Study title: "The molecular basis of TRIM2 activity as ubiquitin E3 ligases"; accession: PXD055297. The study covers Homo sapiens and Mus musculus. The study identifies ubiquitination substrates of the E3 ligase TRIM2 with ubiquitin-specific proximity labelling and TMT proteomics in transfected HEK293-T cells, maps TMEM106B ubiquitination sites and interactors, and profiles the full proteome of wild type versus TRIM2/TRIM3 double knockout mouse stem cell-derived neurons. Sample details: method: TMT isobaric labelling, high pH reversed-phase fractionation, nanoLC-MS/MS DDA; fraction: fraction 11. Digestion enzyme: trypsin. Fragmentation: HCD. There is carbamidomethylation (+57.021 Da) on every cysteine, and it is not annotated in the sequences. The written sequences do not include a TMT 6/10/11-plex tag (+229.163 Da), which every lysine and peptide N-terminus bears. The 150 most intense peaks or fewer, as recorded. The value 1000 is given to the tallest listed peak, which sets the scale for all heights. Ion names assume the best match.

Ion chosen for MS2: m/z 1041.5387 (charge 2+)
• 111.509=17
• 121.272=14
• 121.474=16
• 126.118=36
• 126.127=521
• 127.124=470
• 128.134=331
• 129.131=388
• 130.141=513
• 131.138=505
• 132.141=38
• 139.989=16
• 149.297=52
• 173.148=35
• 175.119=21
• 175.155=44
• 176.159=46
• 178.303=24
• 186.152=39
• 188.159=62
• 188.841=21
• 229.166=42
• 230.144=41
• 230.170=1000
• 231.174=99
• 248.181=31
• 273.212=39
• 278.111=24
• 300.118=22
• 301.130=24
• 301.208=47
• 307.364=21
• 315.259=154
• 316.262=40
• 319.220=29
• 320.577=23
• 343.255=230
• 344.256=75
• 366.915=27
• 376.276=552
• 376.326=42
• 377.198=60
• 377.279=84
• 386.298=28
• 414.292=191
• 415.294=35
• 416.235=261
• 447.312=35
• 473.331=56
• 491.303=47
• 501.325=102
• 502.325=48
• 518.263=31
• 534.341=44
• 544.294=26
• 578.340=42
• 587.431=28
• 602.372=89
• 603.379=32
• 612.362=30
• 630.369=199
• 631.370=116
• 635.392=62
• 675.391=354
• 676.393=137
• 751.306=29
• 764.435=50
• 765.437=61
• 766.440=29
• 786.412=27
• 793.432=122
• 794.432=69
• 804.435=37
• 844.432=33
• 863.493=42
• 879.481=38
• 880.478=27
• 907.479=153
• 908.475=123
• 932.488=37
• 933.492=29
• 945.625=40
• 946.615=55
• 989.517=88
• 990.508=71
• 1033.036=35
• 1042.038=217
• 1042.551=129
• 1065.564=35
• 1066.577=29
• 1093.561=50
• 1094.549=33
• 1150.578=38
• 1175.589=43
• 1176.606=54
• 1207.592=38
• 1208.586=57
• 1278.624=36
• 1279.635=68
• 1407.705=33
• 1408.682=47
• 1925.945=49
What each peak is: [(376.28, "y1"), (491.30, "y2"), (578.34, "y3"), (675.39, "y4"), (804.44, "y5"), (932.49, "y7"), (989.52, "y8"), (1175.59, "y9"), (343.26, "b1"), (414.29, "b2"), (501.33, "b3"), (630.37, "b4"), (793.43, "b5"), (907.48, "b6"), (1093.56, "b7"), (1150.58, "b8"), (1207.59, "b9"), (1278.62, "b10"), (786.41, "y5-18"), (612.36, "b4-18"), (315.26, "a1"), (386.30, "a2"), (473.33, "a3"), (602.37, "a4"), (765.44, "a5"), (879.48, "a6"), (1065.56, "a7"), (1033.04, "prec-17^2+"), (300.12, "internal PSD"), (301.13, "internal NW"), (230.17, "cleaved tag"), (126.12, "reporter ion"), (126.13, "reporter ion"), (127.12, "reporter ion"), (128.13, "reporter ion"), (129.13, "reporter ion"), (130.14, "reporter ion"), (131.14, "reporter ion"), (132.14, "reporter ion 13C"), (231.17, "cleaved tag 13C"), (316.26, "a1 13C"), (344.26, "b1 13C"), (377.28, "y1 13C"), (415.29, "b2 13C"), (502.33, "b3 13C"), (603.38, "a4 13C"), (631.37, "b4 13C"), (676.39, "y4 13C"), (766.44, "a5 13C"), (794.43, "b5 13C"), (880.48, "a6 13C"), (908.48, "b6 13C"), (933.49, "y7 13C")]
Best match: LASEYNWGGAEPSDK - 90%
Calculated monoisotopic mass: 2081.0471 Da; Error: +7.5 ppm; Bonds covered: 14 of 14; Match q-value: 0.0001; Observed mass: 2081.063 Da